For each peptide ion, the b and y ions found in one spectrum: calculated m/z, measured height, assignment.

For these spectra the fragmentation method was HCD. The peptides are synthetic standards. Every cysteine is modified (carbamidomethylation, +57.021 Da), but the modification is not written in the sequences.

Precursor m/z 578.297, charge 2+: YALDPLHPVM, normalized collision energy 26
<p m="150.058" h="10"/> [y1];
<p m="235.108" h="100"/> [b2];
<p m="346.180" h="14"/> [y3];
<p m="347.191" h="16"/> [y6^2+];
<p m="348.192" h="22"/> [b3];
<p m="461.247" h="9"/> [y8^2+];
<p m="463.219" h="40"/> [b4];
<p m="483.238" h="9"/> [y4];
<p m="503.771" h="8"/> [b9^2+];
<p m="693.375" h="82"/> [y6];
<p m="808.402" h="61"/> [y7];
<p m="810.414" h="14"/> [b7];
<p m="921.486" h="94"/> [y8];
<p m="992.523" h="29"/> [y9]

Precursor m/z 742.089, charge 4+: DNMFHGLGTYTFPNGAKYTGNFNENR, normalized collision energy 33
<p m="175.119" h="24"/> [y1];
<p m="230.077" h="24"/> [b2];
<p m="289.162" h="19"/> [y2];
<p m="340.162" h="14"/> [y5^2+];
<p m="361.118" h="7"/> [b3];
<p m="418.204" h="10"/> [y3];
<p m="527.918" h="11"/> [y14^3+];
<p m="532.247" h="22"/> [y4];
<p m="621.797" h="12"/> [y10^2+];
<p m="645.245" h="17"/> [b5];
<p m="657.315" h="7"/> [y11^2+];
<p m="679.316" h="16"/> [y5];
<p m="685.826" h="10"/> [y12^2+];
<p m="702.266" h="12"/> [b6];
<p m="774.370" h="6"/> [y21^3+];
<p m="791.374" h="100"/> [y14^2+];
<p m="793.359" h="12"/> [y6];
<p m="815.350" h="21"/> [b7];
<p m="850.380" h="34"/> [y7];
<p m="864.908" h="12"/> [y15^2+];
<p m="872.372" h="12"/> [b8];
<p m="915.432" h="9"/> [y16^2+];
<p m="951.428" h="51"/> [y8];
<p m="973.420" h="14"/> [b9];
<p m="1114.491" h="56"/> [y9];
<p m="1136.483" h="6"/> [b10];
<p m="1237.531" h="6"/> [b11];
<p m="1242.586" h="19"/> [y10];
<p m="1313.623" h="5"/> [y11];
<p m="1370.645" h="12"/> [y12]

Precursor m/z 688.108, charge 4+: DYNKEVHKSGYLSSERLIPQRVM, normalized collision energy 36
<p m="150.058" h="8"/> [y1];
<p m="249.127" h="3"/> [y2];
<p m="279.098" h="15"/> [b2];
<p m="315.673" h="2"/> [y5^2+];
<p m="393.140" h="3"/> [b3];
<p m="443.706" h="2"/> [b7^2+];
<p m="506.808" h="11"/> [y8^2+];
<p m="507.754" h="16"/> [b8^2+];
<p m="521.235" h="3"/> [b4];
<p m="551.270" h="7"/> [b9^2+];
<p m="614.845" h="7"/> [y10^2+];
<p m="622.008" h="11"/> [y16^3+];
<p m="630.339" h="23"/> [y5];
<p m="650.278" h="8"/> [b5];
<p m="658.361" h="15"/> [y11^2+];
<p m="667.695" h="18"/> [y17^3+];
<p m="700.718" h="7"/> [y18^3+];
<p m="707.364" h="2"/> [b18^3+];
<p m="714.903" h="11"/> [y12^2+];
<p m="743.423" h="5"/> [y6];
<p m="743.732" h="11"/> [y19^3+];
<p m="749.346" h="5"/> [b6];
<p m="786.430" h="13"/> [y20^3+];
<p m="796.435" h="8"/> [y13^2+];
<p m="824.444" h="18"/> [y21^3+];
<p m="824.946" h="39"/> [y14^2+];
<p m="856.507" h="3"/> [y7];
<p m="868.462" h="100"/> [y15^2+];
<p m="886.405" h="7"/> [b7];
<p m="932.509" h="34"/> [y16^2+];
<p m="1001.039" h="13"/> [y17^2+];
<p m="1050.573" h="7"/> [y18^2+];
<p m="1115.094" h="3"/> [y19^2+]

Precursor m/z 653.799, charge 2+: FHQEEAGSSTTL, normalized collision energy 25
<p m="132.102" h="12"/> [y1];
<p m="233.150" h="100"/> [y2];
<p m="285.135" h="23"/> [b2];
<p m="334.197" h="14"/> [y3];
<p m="400.172" h="4"/> [b7^2+];
<p m="413.193" h="9"/> [b3];
<p m="421.229" h="7"/> [y4];
<p m="443.688" h="16"/> [b8^2+];
<p m="487.204" h="9"/> [b9^2+];
<p m="508.261" h="4"/> [y5];
<p m="537.728" h="5"/> [b10^2+];
<p m="542.236" h="11"/> [b4];
<p m="565.283" h="11"/> [y6];
<p m="588.252" h="11"/> [b11^2+];
<p m="671.278" h="27"/> [b5];
<p m="742.315" h="32"/> [b6];
<p m="765.362" h="4"/> [y8];
<p m="799.337" h="21"/> [b7];
<p m="886.369" h="45"/> [b8];
<p m="973.401" h="30"/> [b9];
<p m="1074.449" h="45"/> [b10];
<p m="1175.496" h="11"/> [b11]

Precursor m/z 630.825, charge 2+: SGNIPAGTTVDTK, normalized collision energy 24
<p m="248.160" h="2"/> [y2];
<p m="259.104" h="36"/> [b3];
<p m="363.187" h="1"/> [y3];
<p m="372.188" h="21"/> [b4];
<p m="445.235" h="9"/> [y9^2+];
<p m="501.777" h="2"/> [y10^2+];
<p m="721.373" h="3"/> [y7];
<p m="792.410" h="3"/> [y8];
<p m="889.463" h="100"/> [y9];
<p m="1002.547" h="2"/> [y10]

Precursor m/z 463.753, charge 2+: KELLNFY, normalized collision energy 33
<p m="182.081" h="100"/> [y1];
<p m="258.145" h="15"/> [b2];
<p m="329.150" h="32"/> [y2];
<p m="371.229" h="45"/> [b3];
<p m="484.313" h="31"/> [b4];
<p m="598.356" h="29"/> [b5];
<p m="745.424" h="22"/> [b6]

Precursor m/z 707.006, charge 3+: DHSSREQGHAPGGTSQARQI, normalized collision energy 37
<p m="253.093" h="29"/> [b2];
<p m="340.125" h="3"/> [b3];
<p m="416.262" h="2"/> [y3];
<p m="420.683" h="2"/> [b7^2+];
<p m="449.194" h="5"/> [b8^2+];
<p m="487.299" h="4"/> [y4];
<p m="507.770" h="28"/> [y10^2+];
<p m="517.724" h="49"/> [b9^2+];
<p m="543.289" h="3"/> [y11^2+];
<p m="553.242" h="19"/> [b10^2+];
<p m="615.357" h="4"/> [y5];
<p m="702.389" h="8"/> [y6];
<p m="712.301" h="3"/> [b6];
<p m="803.437" h="5"/> [y7];
<p m="840.359" h="3"/> [b7];
<p m="860.458" h="11"/> [y8];
<p m="890.446" h="4"/> [y17^2+];
<p m="897.381" h="28"/> [b8];
<p m="917.480" h="33"/> [y9];
<p m="933.962" h="14"/> [y18^2+];
<p m="1014.533" h="100"/> [y10];
<p m="1034.440" h="10"/> [b9];
<p m="1085.570" h="12"/> [y11];
<p m="1105.477" h="10"/> [b10]

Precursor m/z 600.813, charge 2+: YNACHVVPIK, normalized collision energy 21
<p m="147.113" h="22"/> [y1];
<p m="260.197" h="3"/> [y2];
<p m="278.114" h="24"/> [b2];
<p m="349.151" h="9"/> [b3];
<p m="357.250" h="100"/> [y3];
<p m="422.692" h="2"/> [b7^2+];
<p m="426.742" h="2"/> [y7^2+];
<p m="456.318" h="19"/> [y4];
<p m="462.260" h="21"/> [y8^2+];
<p m="471.219" h="8"/> [b8^2+];
<p m="509.181" h="4"/> [b4];
<p m="519.282" h="20"/> [y9^2+];
<p m="527.761" h="3"/> [b9^2+];
<p m="555.386" h="6"/> [y5];
<p m="646.240" h="7"/> [b5];
<p m="692.445" h="12"/> [y6];
<p m="745.309" h="19"/> [b6];
<p m="844.377" h="75"/> [b7];
<p m="852.476" h="12"/> [y7];
<p m="923.513" h="24"/> [y8];
<p m="941.430" h="2"/> [b8];
<p m="1037.556" h="2"/> [y9];
<p m="1054.514" h="21"/> [b9]